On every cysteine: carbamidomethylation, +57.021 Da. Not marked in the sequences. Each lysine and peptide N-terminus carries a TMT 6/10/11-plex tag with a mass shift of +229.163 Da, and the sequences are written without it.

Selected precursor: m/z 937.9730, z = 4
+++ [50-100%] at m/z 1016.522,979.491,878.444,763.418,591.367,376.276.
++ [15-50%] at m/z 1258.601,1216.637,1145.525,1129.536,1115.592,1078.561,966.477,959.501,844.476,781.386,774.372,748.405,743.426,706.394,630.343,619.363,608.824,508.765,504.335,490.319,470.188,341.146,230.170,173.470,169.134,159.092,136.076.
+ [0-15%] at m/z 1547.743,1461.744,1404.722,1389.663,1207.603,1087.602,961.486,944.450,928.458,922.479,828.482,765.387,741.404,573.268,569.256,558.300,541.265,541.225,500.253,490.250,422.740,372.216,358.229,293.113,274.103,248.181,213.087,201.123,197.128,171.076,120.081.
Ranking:
1. QTGNLTDGVTSTGPVWSSLAPDQEVTN[+0.9840]GDSQK	99%
Modified residues: deamidation on N27 | Monoisotopic mass: 3747.8481 Da | Share of listed intensity explained: 69% | Backbone bonds with an ion: 20 of 31 | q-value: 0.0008 | Organism: Chaetomium thermophilum | Measured neutral mass: 3747.863 Da
Annotation: y7+ = 979.491, b8+ = 1016.522, y6+ = 878.444, y1+ = 376.276, y5+ = 763.418, y3+ = 591.367, b9+ = 1115.592, b7+ = 959.501, intact tag = 230.170, b5+ = 743.426, b4+ = 630.343, PDQE internal = 470.188, PDQ internal = 341.146, y8+ = 1078.561, b6+ = 844.476, b10+ = 1216.637, y4+ = 706.394, PV-CO internal = 169.134, imm. W = 159.092, y22-NH3++ = 1258.601, y2+ = 504.335, y12++ = 774.372, PDQEV internal = 569.256, y7-H2O+ = 961.486, a9+ = 1087.602, y12+ = 1547.743, y9+ = 1207.603, PD internal = 213.087, y7++ = 490.250, TDG internal = 274.103, b13+ = 1461.744, PV internal = 197.128, b1+ = 358.229, b12+ = 1404.722, VT internal = 201.123

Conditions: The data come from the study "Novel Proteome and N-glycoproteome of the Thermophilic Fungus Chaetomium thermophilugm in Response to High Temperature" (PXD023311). Sample from Thermochaetoides thermophila. Sample details: strain: CGMCC 3.17990; material: mycelium; medium: CCM medium; time: 3 days growth; temperature: 30, 50 and 55 °C mixed in one TMT set; fraction: 3. Protein digestion was performed with trypsin. Setup: Q Exactive Plus, HCD.